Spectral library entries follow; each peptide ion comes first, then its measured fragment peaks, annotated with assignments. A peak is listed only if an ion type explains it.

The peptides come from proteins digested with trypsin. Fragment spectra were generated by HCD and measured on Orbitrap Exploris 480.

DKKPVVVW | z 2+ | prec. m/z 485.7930
159.09=16.08 (Imm-W)
169.13=3.31 (int. PV-CO)
171.15=6.51 (int. VV-CO)
197.13=7.14 (int. PV)
199.15=4.61 (int. VV)
205.10=100.00 (y(1))
226.12=9.40 (b(2)-H2O)
244.13=8.01 (b(2))
284.68=2.40 (b(5)++)
296.20=15.76 (int. PVV)
304.17=36.09 (y(2))
325.23=3.50 (int. KPV)
334.21=11.82 (b(6)++)
354.22=3.99 (b(3)-H2O)
372.23=15.08 (b(3))
383.75=10.78 (b(7)++)
395.27=9.87 (int. PVVV)
424.29=8.42 (int. KPVV)
428.28=3.73 (y(7)++)
540.35=2.53 (a(5))
550.34=2.85 (b(5)-H2O)
568.35=9.81 (b(5))
599.35=2.66 (y(5))
649.41=10.17 (b(6)-H2O)
667.42=56.65 (b(6))
727.45=8.67 (y(6))
738.49=3.30 (a(7))
748.48=10.66 (b(7)-H2O)
766.49=59.95 (b(7))
Confidence: secure, 98%

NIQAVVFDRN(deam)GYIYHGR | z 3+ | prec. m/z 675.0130
101.07=8.74 (Imm-Q)
110.07=3.19 (Imm-H)
136.08=2.11 (Imm-Y)
143.12=1.58 (int. AV-CO)
171.11=1.23 (int. AV)
175.12=4.64 (y(1))
200.14=87.10 (a(2))
228.14=16.83 (b(2))
232.14=2.41 (y(2))
242.15=2.29 (int. IQ)
299.17=2.75 (int. QAV)
313.19=1.42 (int. IQA)
323.18=3.26 (y(5)++)
338.19=1.38 (b(3)-H2O)
339.17=1.90 (b(3)-NH3)
352.18=1.24 (y(3)-NH3)
356.19=10.53 (b(3))
369.20=3.22 (y(3))
427.23=7.45 (b(4))
532.27=5.57 (y(4))
568.79=18.22 (y(9)++)
626.30=4.27 (y(10)++)
645.35=2.50 (y(5))
691.32=1.53 (y(11)-NH3++)
699.84=16.90 (y(11)++)
740.86=1.99 (y(12)-NH3++)
749.37=32.27 (y(12)++)
789.89=1.12 (y(13)-H2O++)
790.39=2.04 (y(13)-NH3++)
798.90=33.14 (y(13)++)
825.42=1.50 (y(14)-H2O++)
825.91=4.11 (y(14)-NH3++)
834.42=65.83 (y(14)++)
865.44=17.48 (y(7))
889.46=10.95 (y(15)-H2O++)
889.94=30.01 (y(15)-NH3++)
898.46=100.00 (y(15)++)
963.44=1.41 (y(8)-NH3)
980.46=3.68 (y(8))
1381.64=1.66 (y(11)-NH3)
Confidence: secure, 99%